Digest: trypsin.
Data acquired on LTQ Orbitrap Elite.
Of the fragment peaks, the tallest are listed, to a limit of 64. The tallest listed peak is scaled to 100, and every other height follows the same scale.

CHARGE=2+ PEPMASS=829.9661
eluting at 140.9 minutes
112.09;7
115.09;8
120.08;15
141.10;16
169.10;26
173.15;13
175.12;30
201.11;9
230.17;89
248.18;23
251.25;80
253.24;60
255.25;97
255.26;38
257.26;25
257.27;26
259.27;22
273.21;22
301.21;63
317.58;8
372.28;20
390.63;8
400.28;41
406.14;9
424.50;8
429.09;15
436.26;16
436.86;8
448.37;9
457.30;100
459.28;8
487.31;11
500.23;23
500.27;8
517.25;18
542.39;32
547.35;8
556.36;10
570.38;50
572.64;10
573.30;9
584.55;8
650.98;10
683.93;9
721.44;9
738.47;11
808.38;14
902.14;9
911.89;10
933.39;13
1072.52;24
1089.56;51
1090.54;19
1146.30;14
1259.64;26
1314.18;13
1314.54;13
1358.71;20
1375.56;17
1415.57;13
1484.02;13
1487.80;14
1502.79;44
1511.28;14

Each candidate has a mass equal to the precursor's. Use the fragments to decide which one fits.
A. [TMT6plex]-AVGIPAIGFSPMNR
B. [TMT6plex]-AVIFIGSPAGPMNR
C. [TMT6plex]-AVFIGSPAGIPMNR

A, sequence [TMT6plex]-AVGIPAIGFSPMNR.

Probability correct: 99%
Identified fragments:
imm. R-NH3: 112.09
imm. F: 120.08
y1: 175.12
tag ion: 230.17
a1: 273.21
b1: 301.21
a2: 372.28
b2: 400.28
b3: 457.30
y4-NH3: 500.23
y4: 517.25
a4: 542.39
b4: 570.38
int(PAIGFS): 573.30
b6: 738.47
y7: 808.38
y10-NH3: 1072.52
y10: 1089.56
y12: 1259.64
y13: 1358.71